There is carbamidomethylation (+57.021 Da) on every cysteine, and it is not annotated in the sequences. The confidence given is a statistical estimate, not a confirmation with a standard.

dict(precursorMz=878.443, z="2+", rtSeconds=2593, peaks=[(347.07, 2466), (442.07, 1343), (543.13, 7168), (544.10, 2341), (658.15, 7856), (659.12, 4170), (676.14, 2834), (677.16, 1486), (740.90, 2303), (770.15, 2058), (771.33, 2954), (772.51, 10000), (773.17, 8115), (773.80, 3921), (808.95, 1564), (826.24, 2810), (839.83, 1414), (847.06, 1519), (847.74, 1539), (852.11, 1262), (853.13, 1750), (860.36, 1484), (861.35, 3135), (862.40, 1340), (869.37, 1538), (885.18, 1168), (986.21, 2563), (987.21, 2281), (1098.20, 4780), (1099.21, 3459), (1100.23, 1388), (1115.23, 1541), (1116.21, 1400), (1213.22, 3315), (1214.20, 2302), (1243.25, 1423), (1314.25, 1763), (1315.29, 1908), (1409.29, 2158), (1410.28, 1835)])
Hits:
#1 NVEVAQETNLDPVAEK - secure, 99%
Modifications: none
Formula: C74H122N20O29
Cleavages seen: 9 of 15
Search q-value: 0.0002
Measured neutral mass: 1754.871 Da
Stretches of unproven order: N1-V4, P12-V13, A14-K16
What each peak is: 347.07: y3, 442.07: b4, 543.13: y5, 544.10: y5 iso1, 658.15: y6, 659.12: y6 iso1, 770.15: b7, 771.33: y7, 853.13: b8-H2O, 869.37: precursor-H2O++, 885.18: y8, 986.21: y9, 1098.20: b10, 1099.21: b10 iso1, 1115.23: y10, 1213.22: b11, 1214.20: b11 iso1, 1243.25: y11, 1314.25: y12, 1409.29: b13, 1410.28: b13 iso1

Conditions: The proteins had been digested by trypsin. These are CID spectra. Low-resolution MS/MS; allow 0.5 m/z on fragment masses.